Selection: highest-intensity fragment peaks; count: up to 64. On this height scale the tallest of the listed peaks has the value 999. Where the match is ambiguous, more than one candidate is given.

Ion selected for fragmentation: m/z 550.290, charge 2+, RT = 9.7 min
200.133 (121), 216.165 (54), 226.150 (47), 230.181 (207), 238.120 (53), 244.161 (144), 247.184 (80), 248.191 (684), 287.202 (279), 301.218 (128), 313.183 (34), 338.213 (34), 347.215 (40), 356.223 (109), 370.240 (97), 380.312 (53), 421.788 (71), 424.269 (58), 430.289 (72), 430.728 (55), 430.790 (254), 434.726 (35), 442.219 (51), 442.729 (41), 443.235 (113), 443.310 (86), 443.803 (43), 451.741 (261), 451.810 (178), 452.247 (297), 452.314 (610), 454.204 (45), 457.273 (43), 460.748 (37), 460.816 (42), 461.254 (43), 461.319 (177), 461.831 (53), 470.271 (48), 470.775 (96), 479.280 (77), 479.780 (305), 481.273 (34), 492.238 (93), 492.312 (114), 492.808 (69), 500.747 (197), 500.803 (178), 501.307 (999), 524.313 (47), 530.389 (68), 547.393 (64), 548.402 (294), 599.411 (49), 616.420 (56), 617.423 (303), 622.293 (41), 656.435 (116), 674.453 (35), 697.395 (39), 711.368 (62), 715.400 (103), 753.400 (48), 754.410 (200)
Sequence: AT(ph)K(+4)S(ph)PAK(+4)PK(+4)
Conf.: near certain, 99%
Molecular formula: C41H64[2H]12N12O18P2
Calculated monoisotopic mass: 1098.5629 Da
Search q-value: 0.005
From protein: Histone H1.5 (H1-5, P16401)
Species: Homo sapiens
Order not fixed by the main ion series: A1-T2, P5-A6, P8-K9
Annotated peaks:
- 230.18: y2-18
- 248.19: y2
- 287.20: b3-98
- 301.22: int PAK(+4)
- 380.31: y3
- 424.27: y7^2
- 454.20: b4-98
- 548.40: y5
- 617.42: y6-98
- 622.29: b6-98
- 697.40: y6-18
- 715.40: y6
- 754.41: b7-98

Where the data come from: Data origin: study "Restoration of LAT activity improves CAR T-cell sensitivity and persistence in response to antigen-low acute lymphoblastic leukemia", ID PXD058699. Taxon: Homo sapiens. Conditions of this sample: strain: Jurkat (CD22BBz CAR clone) co-incubated with NALM6; material: cells; time: 15 min co-incubation; extract: phosphopeptides (TiO2 and Fe-NTA enrichment); fraction: high pH fraction 11. Cleavage enzyme: trypsin. The fragmentation method was HCD, and the measurements were made on Q Exactive HF-X.